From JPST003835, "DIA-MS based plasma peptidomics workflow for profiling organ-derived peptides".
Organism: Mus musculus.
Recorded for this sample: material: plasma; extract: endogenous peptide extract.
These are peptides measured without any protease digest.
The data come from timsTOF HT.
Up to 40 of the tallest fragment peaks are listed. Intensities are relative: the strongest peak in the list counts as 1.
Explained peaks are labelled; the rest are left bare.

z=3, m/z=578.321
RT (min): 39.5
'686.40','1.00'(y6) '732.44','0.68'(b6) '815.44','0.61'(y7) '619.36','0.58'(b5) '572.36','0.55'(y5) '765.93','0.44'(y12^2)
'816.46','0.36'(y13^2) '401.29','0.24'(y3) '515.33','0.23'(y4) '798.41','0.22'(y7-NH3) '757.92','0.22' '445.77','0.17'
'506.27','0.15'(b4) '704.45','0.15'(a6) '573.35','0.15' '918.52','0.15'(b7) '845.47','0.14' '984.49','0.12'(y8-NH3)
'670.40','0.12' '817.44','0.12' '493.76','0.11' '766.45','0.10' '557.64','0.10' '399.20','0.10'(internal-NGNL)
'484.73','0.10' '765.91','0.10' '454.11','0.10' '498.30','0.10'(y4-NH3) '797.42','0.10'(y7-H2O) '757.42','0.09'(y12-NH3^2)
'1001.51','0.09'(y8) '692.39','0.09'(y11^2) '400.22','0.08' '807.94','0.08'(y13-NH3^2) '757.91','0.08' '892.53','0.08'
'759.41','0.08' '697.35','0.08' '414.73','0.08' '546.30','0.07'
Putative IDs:
* TTFRLLWENGNLLR (99%)
Modifications: none
Monoisotopic mass: 1731.9420 Da
Bonds covered: 11 of 13
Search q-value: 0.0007
Protein: Complement C3 (C3, P01027)
Taxon: Mus musculus
Observed mass: 1731.941 Da
Order not fixed by the main ion series: L12-R14